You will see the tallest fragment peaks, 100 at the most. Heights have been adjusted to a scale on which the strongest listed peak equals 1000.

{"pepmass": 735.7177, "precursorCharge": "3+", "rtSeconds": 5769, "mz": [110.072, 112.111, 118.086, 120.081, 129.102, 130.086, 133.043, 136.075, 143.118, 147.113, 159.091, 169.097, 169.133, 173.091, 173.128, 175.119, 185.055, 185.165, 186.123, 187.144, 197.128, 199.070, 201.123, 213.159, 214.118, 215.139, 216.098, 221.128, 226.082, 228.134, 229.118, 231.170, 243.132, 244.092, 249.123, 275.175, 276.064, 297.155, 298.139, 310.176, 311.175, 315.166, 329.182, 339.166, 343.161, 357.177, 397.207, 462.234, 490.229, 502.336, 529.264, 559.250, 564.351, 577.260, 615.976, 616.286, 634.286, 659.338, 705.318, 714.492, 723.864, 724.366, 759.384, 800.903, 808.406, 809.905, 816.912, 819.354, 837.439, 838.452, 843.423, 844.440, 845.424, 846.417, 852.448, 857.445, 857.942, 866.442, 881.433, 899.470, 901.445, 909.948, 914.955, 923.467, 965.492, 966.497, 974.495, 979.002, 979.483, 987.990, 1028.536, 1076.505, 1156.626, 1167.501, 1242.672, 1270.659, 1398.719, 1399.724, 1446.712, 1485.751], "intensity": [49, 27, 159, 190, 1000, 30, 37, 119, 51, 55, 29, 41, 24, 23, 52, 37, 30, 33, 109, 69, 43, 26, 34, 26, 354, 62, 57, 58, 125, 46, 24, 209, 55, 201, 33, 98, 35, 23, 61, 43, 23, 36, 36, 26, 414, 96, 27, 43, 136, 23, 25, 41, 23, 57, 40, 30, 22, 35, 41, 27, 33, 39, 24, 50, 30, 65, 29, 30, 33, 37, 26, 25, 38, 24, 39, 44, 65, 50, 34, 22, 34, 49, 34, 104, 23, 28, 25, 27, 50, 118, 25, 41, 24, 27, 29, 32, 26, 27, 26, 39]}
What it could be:
1) (cam)-VGEFSGANKEKLEATINELV [75%]
Interpreted peaks: 118.086 = y1+, 231.170 = y2+, 214.118 = b2+, 343.161 = b3+, 490.229 = b4+, 577.260 = b5+, 634.286 = b6+, 705.318 = b7+, 819.354 = b8+, 1076.505 = b10+, 659.338 = b12++, 1446.712 = b13+, 723.864 = b13++, 759.384 = b14++, 809.905 = b15++, 866.442 = b16++, 923.467 = b17++, 987.990 = b18++, 213.159 = y2-H2O+, 559.250 = b5-H2O+, 800.903 = b15-H2O++, 857.445 = b16-H2O++, 857.942 = b16-NH3++, 914.955 = b17-NH3++, 979.483 = b18-NH3++, 129.102 = a1+, 186.123 = a2+, 315.166 = a3+, 462.234 = a4+, 173.091 = internal-AT, 187.144 = internal-TI-CO, 197.128 = internal-TI-H2O, 215.139 = internal-TI, 216.098 = internal-SGA, 226.082 = internal-NE-H2O, 228.134 = internal-IN, 243.132 = internal-LE, 244.092 = internal-NE, 329.182 = internal-TIN, 339.166 = internal-INE-H2O, 357.177 = internal-INE, 120.081 = immonium F, 724.366 = b13++ M+1

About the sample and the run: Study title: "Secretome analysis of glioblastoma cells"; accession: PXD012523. The sample originates from Homo sapiens. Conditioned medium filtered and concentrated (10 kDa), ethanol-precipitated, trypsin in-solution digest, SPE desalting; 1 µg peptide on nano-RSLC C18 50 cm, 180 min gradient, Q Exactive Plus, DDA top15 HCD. Digestion of the proteins employed trypsin. Fragment ions were generated by HCD.